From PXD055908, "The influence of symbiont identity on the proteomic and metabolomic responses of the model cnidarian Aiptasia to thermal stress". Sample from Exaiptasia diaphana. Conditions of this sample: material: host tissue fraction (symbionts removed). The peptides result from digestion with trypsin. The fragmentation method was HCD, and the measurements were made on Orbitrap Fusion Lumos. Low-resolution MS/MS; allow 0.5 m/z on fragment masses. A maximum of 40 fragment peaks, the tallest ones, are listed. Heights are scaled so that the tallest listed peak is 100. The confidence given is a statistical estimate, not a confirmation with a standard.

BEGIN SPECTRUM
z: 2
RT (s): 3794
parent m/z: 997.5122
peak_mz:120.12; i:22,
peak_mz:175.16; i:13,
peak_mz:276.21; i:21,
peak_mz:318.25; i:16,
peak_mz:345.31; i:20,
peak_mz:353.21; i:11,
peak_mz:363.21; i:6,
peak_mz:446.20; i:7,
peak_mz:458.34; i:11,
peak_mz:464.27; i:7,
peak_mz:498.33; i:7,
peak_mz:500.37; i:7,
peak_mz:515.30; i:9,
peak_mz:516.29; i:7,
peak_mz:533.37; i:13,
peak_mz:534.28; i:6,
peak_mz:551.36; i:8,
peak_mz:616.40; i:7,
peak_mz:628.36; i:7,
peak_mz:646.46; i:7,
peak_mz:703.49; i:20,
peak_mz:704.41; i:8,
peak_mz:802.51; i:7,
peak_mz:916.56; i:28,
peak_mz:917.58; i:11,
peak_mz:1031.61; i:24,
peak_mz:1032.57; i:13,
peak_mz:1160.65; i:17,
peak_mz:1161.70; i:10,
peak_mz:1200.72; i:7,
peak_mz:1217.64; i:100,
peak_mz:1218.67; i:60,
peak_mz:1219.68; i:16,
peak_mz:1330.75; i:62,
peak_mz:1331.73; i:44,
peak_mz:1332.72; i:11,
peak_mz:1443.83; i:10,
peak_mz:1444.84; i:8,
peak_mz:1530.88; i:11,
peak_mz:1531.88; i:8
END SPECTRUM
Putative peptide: STFQSILGEDNVSSALAVR
Probability: 99%
Calculated monoisotopic mass: 1993.0116 Da; Error: -0.9 ppm; Explained intensity: 84%; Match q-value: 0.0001
Annotation:
175.16	y1
345.31	y3
458.34	y4
616.40	y6
703.49	y7
802.51	y8
916.56	y9
1031.61	y10
1160.65	y11
1217.64	y12
1330.75	y13
1443.83	y14
1530.88	y15
464.27	b4
551.36	b5
1200.72	y12-NH3
318.25	b3-H2O
446.20	b4-H2O
533.37	b5-H2O
646.46	b6-H2O
120.12	F immonium
704.41	y7 isotope
917.58	y9 isotope
1032.57	y10 isotope
1161.70	y11 isotope
1218.67	y12 isotope
1331.73	y13 isotope
1444.84	y14 isotope
1531.88	y15 isotope